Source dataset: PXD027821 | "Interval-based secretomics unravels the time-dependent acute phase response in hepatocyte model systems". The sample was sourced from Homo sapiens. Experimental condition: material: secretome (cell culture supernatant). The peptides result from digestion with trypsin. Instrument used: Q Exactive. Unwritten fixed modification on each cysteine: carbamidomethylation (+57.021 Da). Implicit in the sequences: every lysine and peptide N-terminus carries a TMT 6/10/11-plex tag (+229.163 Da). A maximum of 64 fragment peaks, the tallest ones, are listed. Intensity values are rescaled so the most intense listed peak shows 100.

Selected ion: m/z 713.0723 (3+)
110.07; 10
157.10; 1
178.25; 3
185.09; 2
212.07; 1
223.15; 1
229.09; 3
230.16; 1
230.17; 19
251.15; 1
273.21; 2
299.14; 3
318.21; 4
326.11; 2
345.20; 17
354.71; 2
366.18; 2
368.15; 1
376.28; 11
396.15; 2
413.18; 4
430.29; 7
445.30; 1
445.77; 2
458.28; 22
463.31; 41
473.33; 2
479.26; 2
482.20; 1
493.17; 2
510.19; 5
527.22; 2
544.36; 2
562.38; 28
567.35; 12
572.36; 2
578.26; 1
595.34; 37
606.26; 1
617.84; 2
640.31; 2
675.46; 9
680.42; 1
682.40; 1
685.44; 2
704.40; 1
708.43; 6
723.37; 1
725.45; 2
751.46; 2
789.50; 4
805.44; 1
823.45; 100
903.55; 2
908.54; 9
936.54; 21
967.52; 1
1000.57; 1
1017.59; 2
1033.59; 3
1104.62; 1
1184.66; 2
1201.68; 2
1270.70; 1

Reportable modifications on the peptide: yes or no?
No, none.

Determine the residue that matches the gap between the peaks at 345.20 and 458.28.
The interval measures 113.08 and matches leucine or isoleucine (L/I), residue mass 113.08.

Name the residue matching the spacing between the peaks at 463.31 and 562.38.
A gap of 99.07 fits valine (V), residue mass 99.07.

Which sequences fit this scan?
DIHLDLPSNNNLVSK
Confidence: 0.99
Other contenders: none

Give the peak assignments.
823.45,b5
463.31,y2
595.34,b3
562.38,y3
458.28,b2
936.54,b6
230.17,cleaved tag
345.20,b1
567.35,a3
376.28,y1
110.07,immonium H
908.54,a6
675.46,y4
430.29,a2
708.43,b4
413.18,int PSNN
789.50,y5
1033.59,b7
299.14,int PSN
229.09,int NN
1201.68,y9
366.18,int HLD
185.09,int PS
527.22,int PSNNN
903.55,y6
544.36,y3-H2O
479.26,int IHLD
617.84,b9 2+
1184.66,y9-NH3
1017.59,y7
640.31,int PSNNNL
354.71,b4 2+
251.15,int IH
723.37,b11-NH3 2+
680.42,a4
445.30,y2-H2O
805.44,b5-H2O
157.10,int PS-CO
1000.57,y7-NH3
1104.62,y8
223.15,y2-H2O 2+

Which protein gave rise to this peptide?
Protein SON (SON, P18583), residues 1663 to 1677.

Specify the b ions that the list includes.
b1, b2, b3, b4, b5, b6, b7 and b9.